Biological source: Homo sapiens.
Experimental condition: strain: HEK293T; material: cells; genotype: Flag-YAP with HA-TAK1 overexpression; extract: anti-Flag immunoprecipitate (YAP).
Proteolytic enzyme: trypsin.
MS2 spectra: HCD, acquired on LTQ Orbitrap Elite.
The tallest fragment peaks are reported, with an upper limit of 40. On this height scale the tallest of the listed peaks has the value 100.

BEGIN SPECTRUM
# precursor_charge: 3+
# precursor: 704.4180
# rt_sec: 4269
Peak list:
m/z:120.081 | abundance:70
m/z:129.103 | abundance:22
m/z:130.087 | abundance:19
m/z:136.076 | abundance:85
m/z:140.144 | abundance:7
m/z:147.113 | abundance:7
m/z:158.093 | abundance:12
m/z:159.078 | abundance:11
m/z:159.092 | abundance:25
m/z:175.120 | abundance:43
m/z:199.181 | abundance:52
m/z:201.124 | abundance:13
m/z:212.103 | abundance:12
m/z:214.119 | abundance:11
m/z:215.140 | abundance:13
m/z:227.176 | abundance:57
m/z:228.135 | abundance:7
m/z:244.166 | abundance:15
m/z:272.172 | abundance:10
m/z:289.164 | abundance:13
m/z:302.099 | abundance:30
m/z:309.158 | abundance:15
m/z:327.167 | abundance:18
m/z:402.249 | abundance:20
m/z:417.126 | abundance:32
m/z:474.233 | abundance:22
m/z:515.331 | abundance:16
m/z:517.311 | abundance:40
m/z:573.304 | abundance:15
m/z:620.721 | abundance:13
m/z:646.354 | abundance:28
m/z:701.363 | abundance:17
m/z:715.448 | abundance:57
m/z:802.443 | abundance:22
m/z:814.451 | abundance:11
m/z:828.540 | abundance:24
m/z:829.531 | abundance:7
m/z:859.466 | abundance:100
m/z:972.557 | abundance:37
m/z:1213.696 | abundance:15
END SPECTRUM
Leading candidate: LLVPTQFVGAIIGK[+27.9949]EGATIR
ID confidence: 0.40
Could also be: none of these (prob. 0.60)
Neutral mass: 2110.232 Da
Ions assigned: 120.081 = imm(F), 158.093 = y1-NH3, 175.120 = y1, 199.181 = a2, 214.119 = internal GK[+27.9949], 215.140 = internal TI, 227.176 = b2, 228.135 = internal VGA, 309.158 = internal PTQ-H2O, 327.167 = internal PTQ, 474.233 = internal PTQF, 517.311 = y5, 573.304 = internal PTQFV, 646.354 = y6, 802.443 = y7, 859.466 = y8, 972.557 = y9, 1213.696 = y12